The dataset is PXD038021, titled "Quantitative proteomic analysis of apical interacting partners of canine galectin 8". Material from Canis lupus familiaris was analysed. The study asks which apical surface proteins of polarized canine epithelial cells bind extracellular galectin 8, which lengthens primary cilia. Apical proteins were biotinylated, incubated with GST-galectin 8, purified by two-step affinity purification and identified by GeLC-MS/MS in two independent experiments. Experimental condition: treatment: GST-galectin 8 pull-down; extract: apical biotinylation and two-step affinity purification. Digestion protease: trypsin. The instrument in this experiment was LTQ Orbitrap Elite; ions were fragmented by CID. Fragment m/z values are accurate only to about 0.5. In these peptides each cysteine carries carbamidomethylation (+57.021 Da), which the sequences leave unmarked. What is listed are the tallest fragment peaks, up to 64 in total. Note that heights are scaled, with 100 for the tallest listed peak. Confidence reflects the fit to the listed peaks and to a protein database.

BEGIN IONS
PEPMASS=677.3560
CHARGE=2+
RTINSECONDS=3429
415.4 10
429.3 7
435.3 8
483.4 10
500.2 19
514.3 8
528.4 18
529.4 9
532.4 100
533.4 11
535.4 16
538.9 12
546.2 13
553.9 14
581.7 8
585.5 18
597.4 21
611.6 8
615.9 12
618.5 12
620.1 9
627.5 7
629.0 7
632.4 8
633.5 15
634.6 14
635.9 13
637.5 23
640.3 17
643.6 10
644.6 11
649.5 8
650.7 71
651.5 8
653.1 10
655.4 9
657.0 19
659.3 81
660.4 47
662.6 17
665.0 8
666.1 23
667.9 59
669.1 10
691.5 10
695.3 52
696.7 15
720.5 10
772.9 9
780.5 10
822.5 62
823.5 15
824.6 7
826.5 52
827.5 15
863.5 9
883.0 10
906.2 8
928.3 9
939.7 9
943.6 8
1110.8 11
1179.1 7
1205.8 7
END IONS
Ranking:
  LMVALMYPPYR - 99%
Chemical formula: C64H100N14O14S2
Error: -0.8 ppm
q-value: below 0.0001
Precursor neutral mass: 1352.697 Da
Order taken from the database: L1-A4, P9-R11
Fragment annotation: 435.3: y3, 532.4: y4, 695.3: y5, 826.5: y6, 939.7: y7, 415.4: b4, 528.4: b5, 659.3: b6, 822.5: b7, 514.3: y4-18, 667.9: p-18^2+, 533.4: y4 isotope, 823.5: b7 isotope, 827.5: y6 isotope